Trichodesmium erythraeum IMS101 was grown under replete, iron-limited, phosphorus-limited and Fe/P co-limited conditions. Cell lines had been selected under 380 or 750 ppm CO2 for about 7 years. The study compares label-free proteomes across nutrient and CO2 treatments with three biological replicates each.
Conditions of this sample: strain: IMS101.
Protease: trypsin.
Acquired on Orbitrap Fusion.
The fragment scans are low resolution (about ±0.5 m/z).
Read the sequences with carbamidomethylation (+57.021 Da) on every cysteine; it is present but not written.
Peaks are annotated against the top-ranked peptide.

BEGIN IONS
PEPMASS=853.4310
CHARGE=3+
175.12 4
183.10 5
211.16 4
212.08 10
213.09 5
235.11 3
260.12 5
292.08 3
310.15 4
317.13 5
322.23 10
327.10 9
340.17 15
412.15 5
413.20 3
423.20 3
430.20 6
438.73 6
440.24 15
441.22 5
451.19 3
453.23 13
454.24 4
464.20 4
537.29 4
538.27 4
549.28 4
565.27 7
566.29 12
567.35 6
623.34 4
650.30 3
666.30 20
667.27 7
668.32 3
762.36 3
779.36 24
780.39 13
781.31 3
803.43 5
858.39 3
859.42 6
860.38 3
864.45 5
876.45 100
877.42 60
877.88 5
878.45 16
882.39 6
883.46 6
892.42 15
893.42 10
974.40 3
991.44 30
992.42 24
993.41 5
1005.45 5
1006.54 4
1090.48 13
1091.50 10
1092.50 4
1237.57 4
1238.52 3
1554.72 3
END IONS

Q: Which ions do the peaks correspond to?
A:
y1	175.12
b2	212.08
b3-17	310.15
y2	322.23
b3	327.10
a4	412.15
b4-17	423.20
y7^2	438.73
b4	440.24
b4+i	441.22
y3	451.19
b5	537.29
y4	565.27
b11-18^2	566.29
b6	650.30
y5	666.30
y5+i	667.27
y6 or b7	779.36
y7-18	858.39
y7-17	859.42
y7-17+i	860.38
a8	864.45
y7	876.45
y7+i	877.42
b8	892.42
b8+i	893.42
y8-17	974.40
y8	991.44
y8+i	992.42
b9	1005.45
y9	1090.48
y9+i	1091.50
y10	1237.57
y10+i	1238.52

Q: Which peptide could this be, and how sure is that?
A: {"NPDIPLELLGSGDFVDPITNEFR": "secure"}

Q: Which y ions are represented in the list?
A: y1, y2, y3, y4, y5, y7, y8, y9 and y10.

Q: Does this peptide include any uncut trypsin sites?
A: No missed sites.

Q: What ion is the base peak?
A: The annotation at m/z 876.45 is y7, which stands for the last 7 residues (PITNEFR), charge 1+.